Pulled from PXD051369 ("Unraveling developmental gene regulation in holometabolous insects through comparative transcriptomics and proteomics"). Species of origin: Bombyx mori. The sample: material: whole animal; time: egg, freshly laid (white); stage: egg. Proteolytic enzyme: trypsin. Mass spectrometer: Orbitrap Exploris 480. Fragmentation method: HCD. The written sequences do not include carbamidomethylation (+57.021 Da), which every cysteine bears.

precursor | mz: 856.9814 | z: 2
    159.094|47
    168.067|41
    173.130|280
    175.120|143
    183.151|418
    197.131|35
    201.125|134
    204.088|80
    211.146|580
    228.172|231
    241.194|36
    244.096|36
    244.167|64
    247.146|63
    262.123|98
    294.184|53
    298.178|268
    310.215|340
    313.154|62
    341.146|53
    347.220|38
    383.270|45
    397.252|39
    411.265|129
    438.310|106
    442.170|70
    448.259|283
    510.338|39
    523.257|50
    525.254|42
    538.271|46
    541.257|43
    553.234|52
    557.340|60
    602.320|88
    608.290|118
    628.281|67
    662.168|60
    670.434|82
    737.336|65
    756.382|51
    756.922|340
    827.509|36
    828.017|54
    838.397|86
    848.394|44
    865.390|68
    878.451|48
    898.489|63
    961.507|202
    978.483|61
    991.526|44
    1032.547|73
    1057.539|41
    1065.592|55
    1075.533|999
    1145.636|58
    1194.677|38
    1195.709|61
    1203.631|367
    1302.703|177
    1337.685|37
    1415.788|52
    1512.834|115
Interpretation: SLPIVKPLQECPGFK (high)
Modified residues: only the fixed ones | Formula: C79H129N19O21S | Calculated monoisotopic mass: 1711.9331 Da | Mass error: +8.8 ppm | Bonds covered: 11 of 14 | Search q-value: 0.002 | Order taken from the database: S1-L2, P12-G13, F14-K15
Fragment assignments: 294.18 [y2]; 448.26 [y4]; 608.29 [y5]; 737.34 [y6]; 865.39 [y7]; 978.48 [y8]; 1075.53 [y9]; 538.27 [y9++]; 1203.63 [y10]; 602.32 [y10++]; 1302.70 [y11]; 1415.79 [y12]; 1512.83 [y13]; 756.92 [y13++]; 201.13 [b2]; 298.18 [b3]; 411.27 [b4]; 510.34 [b5]; 173.13 [a2]; 383.27 [a4]; 183.15 [internal-LP-CO]; 211.15 [internal-LP]; 228.17 [internal-VK]; 310.22 [internal-PIV]; 438.31 [internal-PIVK]; 628.28 [internal-PLQEC]